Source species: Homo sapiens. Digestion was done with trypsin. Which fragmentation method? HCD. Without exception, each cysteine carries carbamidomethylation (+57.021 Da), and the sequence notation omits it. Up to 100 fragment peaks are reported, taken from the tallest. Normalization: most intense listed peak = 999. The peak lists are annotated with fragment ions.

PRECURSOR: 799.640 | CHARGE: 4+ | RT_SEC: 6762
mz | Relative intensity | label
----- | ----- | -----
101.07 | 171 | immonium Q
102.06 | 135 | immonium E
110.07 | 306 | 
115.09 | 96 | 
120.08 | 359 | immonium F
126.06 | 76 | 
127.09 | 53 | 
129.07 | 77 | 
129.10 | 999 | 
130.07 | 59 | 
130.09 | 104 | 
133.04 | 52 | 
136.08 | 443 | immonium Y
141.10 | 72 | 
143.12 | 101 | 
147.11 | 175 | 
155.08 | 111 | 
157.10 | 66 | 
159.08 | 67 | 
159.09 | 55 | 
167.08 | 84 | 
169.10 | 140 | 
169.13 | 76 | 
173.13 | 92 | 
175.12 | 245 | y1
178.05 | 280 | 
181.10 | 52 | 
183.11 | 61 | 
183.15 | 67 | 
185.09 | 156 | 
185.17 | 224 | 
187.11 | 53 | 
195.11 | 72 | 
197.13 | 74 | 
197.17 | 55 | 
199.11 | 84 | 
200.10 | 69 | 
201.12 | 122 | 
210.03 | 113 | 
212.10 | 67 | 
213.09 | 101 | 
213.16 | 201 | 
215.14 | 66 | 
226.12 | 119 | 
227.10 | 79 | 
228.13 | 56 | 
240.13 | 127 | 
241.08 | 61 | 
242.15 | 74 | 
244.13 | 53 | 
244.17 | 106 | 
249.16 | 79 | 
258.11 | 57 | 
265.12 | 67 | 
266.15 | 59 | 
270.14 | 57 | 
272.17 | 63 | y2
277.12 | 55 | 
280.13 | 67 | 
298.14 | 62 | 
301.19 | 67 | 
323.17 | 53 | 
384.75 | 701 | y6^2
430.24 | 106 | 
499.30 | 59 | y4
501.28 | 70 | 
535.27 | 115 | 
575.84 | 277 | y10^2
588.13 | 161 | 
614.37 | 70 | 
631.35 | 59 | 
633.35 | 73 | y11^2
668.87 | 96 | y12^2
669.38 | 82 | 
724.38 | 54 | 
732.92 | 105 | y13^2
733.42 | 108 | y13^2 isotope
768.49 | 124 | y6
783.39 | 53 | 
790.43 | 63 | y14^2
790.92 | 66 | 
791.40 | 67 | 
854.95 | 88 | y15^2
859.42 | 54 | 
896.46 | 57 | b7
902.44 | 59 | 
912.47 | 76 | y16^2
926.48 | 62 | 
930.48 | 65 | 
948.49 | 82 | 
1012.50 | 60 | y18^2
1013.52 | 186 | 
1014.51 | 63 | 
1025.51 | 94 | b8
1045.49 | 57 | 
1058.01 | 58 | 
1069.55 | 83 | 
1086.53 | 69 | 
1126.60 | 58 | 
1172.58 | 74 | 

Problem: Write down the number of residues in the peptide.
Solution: Number of residues: 27.

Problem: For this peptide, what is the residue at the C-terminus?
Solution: Arginine [R].

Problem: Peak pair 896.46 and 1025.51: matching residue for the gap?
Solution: It works out to 129.05, which fits glutamate (E) (residue mass 129.04).

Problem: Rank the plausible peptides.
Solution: KLYAQEYEFEADEDKADVPADIRLNPR
ID confidence: 90%